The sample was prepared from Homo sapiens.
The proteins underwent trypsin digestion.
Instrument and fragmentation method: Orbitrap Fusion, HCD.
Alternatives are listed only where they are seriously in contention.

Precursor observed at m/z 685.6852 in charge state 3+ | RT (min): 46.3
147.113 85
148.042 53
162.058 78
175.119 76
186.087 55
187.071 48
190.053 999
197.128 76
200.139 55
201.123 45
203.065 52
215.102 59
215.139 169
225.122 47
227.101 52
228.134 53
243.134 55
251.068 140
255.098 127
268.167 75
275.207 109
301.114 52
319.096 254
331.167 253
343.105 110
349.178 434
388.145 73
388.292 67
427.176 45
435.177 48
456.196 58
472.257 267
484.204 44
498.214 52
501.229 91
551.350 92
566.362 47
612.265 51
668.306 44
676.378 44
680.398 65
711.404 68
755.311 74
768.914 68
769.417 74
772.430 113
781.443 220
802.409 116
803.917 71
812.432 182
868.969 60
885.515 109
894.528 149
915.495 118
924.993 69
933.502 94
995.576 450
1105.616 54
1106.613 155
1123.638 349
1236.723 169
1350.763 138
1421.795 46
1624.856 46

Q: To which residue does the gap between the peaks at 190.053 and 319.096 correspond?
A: A gap of 129.043 fits glutamate (E), residue mass 129.043.

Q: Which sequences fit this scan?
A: [Acetyl]-M[Oxidation]ELSDANLQTLTEYLKK
P(correct): 0.99

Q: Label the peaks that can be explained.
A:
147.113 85 y1
148.042 53 unknown
162.058 78 a1
175.119 76 unknown
186.087 55 int(AN)
187.071 48 int(DA)
190.053 999 b1
197.128 76 int(TL-H2O)
200.139 55 int(NL-CO)
201.123 45 int(LS)
203.065 52 int(SD)
215.102 59 unknown
215.139 169 int(TL)
225.122 47 int(EL-H2O)
227.101 52 unknown
228.134 53 int(NL)
243.134 55 int(EL)
251.068 140 unknown
255.098 127 b2-CH4SO
268.167 75 unknown
275.207 109 y2
301.114 52 int(DAN)
319.096 254 b2
331.167 253 unknown
343.105 110 unknown
349.178 434 unknown
388.145 73 int(SDAN)
388.292 67 y3
427.176 45 unknown
435.177 48 unknown
456.196 58 unknown
472.257 267 unknown
484.204 44 unknown
498.214 52 unknown
501.229 91 unknown
551.350 92 y4
566.362 47 unknown
612.265 51 unknown
668.306 44 unknown
676.378 44 unknown
680.398 65 y5
711.404 68 y12²⁺
755.311 74 unknown
768.914 68 y13²⁺
769.417 74 y13²⁺ M+1
772.430 113 unknown
781.443 220 y6
802.409 116 unknown
803.917 71 y14-NH3²⁺
812.432 182 y14²⁺
868.969 60 y15²⁺
885.515 109 unknown
894.528 149 y7
915.495 118 unknown
924.993 69 y16-NH3²⁺
933.502 94 y16²⁺
995.576 450 y8
1105.616 54 y9-H2O
1106.613 155 y9-NH3
1123.638 349 y9
1236.723 169 y10
1350.763 138 y11
1421.795 46 y12
1624.856 46 unknown

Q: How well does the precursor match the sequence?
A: Calculation gives m/z 685.6820, hence an error of +4.7 ppm.

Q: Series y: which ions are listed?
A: y1, y2, y3, y4, y5, y6, y7, y8, y9, y10, y11, y12, y13, y14, y15 and y16.

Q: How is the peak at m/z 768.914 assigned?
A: What appears at m/z 768.914 is y13²⁺, namely the last 13 residues (DANLQTLTEYLKK), charge 2+.

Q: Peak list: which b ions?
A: b1 and b2.